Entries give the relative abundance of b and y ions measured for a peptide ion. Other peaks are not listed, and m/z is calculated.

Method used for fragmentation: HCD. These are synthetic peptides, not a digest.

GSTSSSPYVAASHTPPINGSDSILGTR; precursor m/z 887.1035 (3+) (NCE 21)
{246.108, 20} = b3
{333.140, 50} = b4
{333.188, 25} = y3
{420.173, 57} = b5
{507.205, 147} = b6
{615.328, 22} = y12^2
{646.388, 34} = y6
{663.854, 229} = y13^2
{714.378, 31} = y14^2
{782.908, 23} = y15^2
{820.899, 29} = b17^2
{826.424, 75} = y16^2
{861.942, 115} = y17^2
{866.389, 76} = b9
{877.921, 90} = b18^2
{897.461, 222} = y18^2
{905.469, 30} = y9
{906.432, 33} = b19^2
{937.426, 32} = b10
{946.995, 56} = y19^2
{1019.512, 68} = y10
{1028.526, 53} = y20^2
{1077.053, 1000} = y21^2
{1120.569, 390} = y22^2
{1164.085, 264} = y23^2
{1207.601, 183} = y24^2
{1229.648, 57} = y12
{1258.125, 32} = y25^2
{1326.701, 101} = y13
{1333.602, 35} = b14

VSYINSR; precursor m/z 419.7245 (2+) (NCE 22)
{175.119, 11} = y1
{187.108, 402} = b2
{245.143, 3} = y4^2
{262.151, 23} = y2
{326.674, 241} = y5^2
{350.171, 55} = b3
{370.190, 45} = y6^2
{376.194, 285} = y3
{463.255, 15} = b4
{489.278, 381} = y4
{577.298, 2} = b5
{652.341, 1000} = y5
{739.373, 774} = y6

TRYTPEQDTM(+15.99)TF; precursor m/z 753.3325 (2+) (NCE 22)
{166.086, 63} = y1
{258.156, 87} = b2
{267.134, 582} = y2
{414.169, 165} = y3
{421.219, 56} = b3
{496.228, 22} = b8^2
{515.217, 107} = y4
{522.267, 1000} = b4
{546.751, 121} = b9^2
{620.269, 392} = b10^2
{630.244, 93} = y5
{670.793, 743} = b11^2
{748.362, 235} = b6
{758.303, 115} = y6
{876.421, 345} = b7
{887.345, 14} = y7
{984.398, 648} = y8
{991.448, 283} = b8
{1085.446, 35} = y9
{1092.496, 332} = b9
{1239.531, 556} = b10
{1248.509, 56} = y10
{1340.579, 44} = b11

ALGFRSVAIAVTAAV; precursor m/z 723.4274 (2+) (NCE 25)
{118.086, 54} = y1
{185.128, 53} = b2
{189.123, 292} = y2
{260.160, 141} = y3
{361.208, 232} = y4
{401.732, 32} = b8^2
{458.274, 172} = b9^2
{460.277, 62} = y5
{493.793, 922} = b10^2
{529.322, 74} = y11^2
{531.314, 83} = y6
{543.327, 647} = b11^2
{593.851, 1000} = b12^2
{629.369, 262} = b13^2
{664.888, 322} = b14^2
{731.420, 78} = b7
{802.457, 139} = b8
{915.541, 614} = b9
{986.578, 541} = b10
{1057.636, 51} = y11
{1085.647, 619} = b11
{1186.694, 214} = b12
{1257.731, 96} = b13

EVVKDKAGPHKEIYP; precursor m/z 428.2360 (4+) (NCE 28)
{116.071, 1000} = y1
{229.118, 32} = b2
{279.134, 43} = y2
{295.161, 5} = y7^3
{328.187, 3} = b3
{414.235, 25} = b8^2
{440.242, 7} = b12^3
{461.586, 7} = y12^3
{477.937, 13} = b13^3
{494.609, 49} = y13^3
{527.631, 5} = y14^3
{531.291, 16} = b10^2
{532.291, 45} = b14^3
{571.309, 6} = b5
{595.338, 12} = b11^2
{627.828, 14} = y11^2
{659.859, 29} = b12^2
{691.875, 6} = y12^2
{699.404, 6} = b6
{716.401, 30} = b13^2
{741.409, 20} = y13^2

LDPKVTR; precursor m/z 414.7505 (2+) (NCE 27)
{175.119, 33} = y1
{229.118, 58} = b2
{300.695, 1000} = y5^2
{358.208, 43} = y6^2
{375.235, 98} = y3
{503.330, 65} = y4
{600.383, 167} = y5

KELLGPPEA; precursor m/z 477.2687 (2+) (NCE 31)
{219.098, 19} = y2
{258.145, 75} = b2
{316.150, 276} = y3
{319.697, 77} = b6^2
{368.224, 22} = b7^2
{371.229, 143} = b3
{413.203, 255} = y4
{470.225, 118} = y5
{484.313, 164} = b4
{541.334, 1000} = b5
{583.309, 23} = y6
{638.387, 281} = b6
{735.440, 19} = b7
{864.483, 125} = b8

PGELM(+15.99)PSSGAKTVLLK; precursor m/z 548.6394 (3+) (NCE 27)
{147.113, 392} = y1
{155.081, 208} = b2
{260.197, 143} = y2
{284.124, 323} = b3
{351.250, 58} = y6^2
{373.281, 40} = y3
{386.768, 30} = y7^2
{397.208, 232} = b4
{415.279, 62} = y8^2
{458.795, 104} = y9^2
{472.349, 26} = y4
{502.311, 28} = y10^2
{536.261, 12} = b11^2
{544.244, 696} = b5
{550.837, 873} = y11^2
{573.397, 146} = y5
{586.784, 50} = b12^2
{624.355, 331} = y12^2
{636.319, 92} = b13^2
{641.296, 14} = b6
{680.897, 301} = y13^2
{692.861, 116} = b14^2
{701.492, 55} = y6
{728.328, 46} = b7
{745.418, 255} = y14^2
{749.403, 113} = b15^2
{772.529, 48} = y7
{773.929, 1000} = y15^2
{815.360, 39} = b8
{829.551, 127} = y8
{872.382, 39} = b9
{916.583, 190} = y9
{943.419, 105} = b10
{1003.615, 45} = y10
{1071.514, 33} = b11
{1100.667, 268} = y11

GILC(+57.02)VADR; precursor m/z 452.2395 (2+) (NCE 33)
{171.113, 311} = b2
{175.119, 247} = y1
{284.197, 102} = b3
{290.146, 39} = y2
{310.645, 139} = y5^2
{361.183, 249} = y3
{367.187, 223} = y6^2
{423.729, 20} = y7^2
{444.228, 23} = b4
{460.251, 641} = y4
{620.282, 1000} = y5
{733.366, 848} = y6

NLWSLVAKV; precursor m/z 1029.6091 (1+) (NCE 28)
{228.134, 325} = b2
{317.218, 310} = y3
{414.214, 720} = b3
{416.287, 469} = y4
{501.246, 604} = b4
{614.330, 689} = b5
{616.403, 441} = y6
{713.398, 1000} = b6
{784.435, 776} = b7
{802.482, 480} = y7

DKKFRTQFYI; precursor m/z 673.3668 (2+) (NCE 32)
{132.102, 150} = y1
{244.129, 241} = b2
{295.165, 440} = y2
{372.224, 52} = b3
{442.234, 35} = y3
{452.754, 174} = b7^2
{519.293, 47} = b4
{526.288, 677} = b8^2
{551.806, 213} = y8^2
{607.819, 1000} = b9^2
{615.853, 460} = y9^2
{675.394, 68} = b5
{827.441, 212} = y6
{904.500, 192} = b7
{974.509, 701} = y7
{1051.568, 335} = b8
{1102.604, 616} = y8
{1214.632, 86} = b9

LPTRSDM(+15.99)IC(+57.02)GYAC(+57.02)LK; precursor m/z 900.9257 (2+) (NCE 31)
{147.113, 736} = y1
{260.197, 673} = y2
{420.228, 1000} = y3
{491.265, 717} = y4
{574.265, 127} = b10^2
{655.797, 152} = b11^2
{670.352, 643} = b6
{691.316, 143} = b12^2
{711.349, 301} = y6
{795.857, 155} = y13^2
{817.387, 164} = b7
{844.384, 119} = y14^2
{871.380, 357} = y7
{930.471, 156} = b8
{1090.502, 154} = b9
{1147.523, 315} = b10
{1310.587, 156} = b11
{1381.624, 346} = b12

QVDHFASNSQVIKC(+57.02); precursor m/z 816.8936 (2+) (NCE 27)
{179.048, 98} = y1
{228.134, 70} = b2
{307.143, 1000} = y2
{420.228, 281} = y3
{519.296, 70} = y4
{557.749, 110} = b10^2
{607.283, 349} = b11^2
{627.289, 216} = b5
{645.817, 285} = y11^2
{663.826, 244} = b12^2
{698.326, 162} = b6
{703.330, 194} = y12^2
{734.387, 52} = y6
{785.358, 438} = b7
{935.461, 180} = y8
{986.433, 91} = b9
{1006.499, 287} = y9
{1114.491, 76} = b10
{1153.567, 181} = y10
{1213.560, 343} = b11
{1326.644, 496} = b12
{1405.653, 67} = y12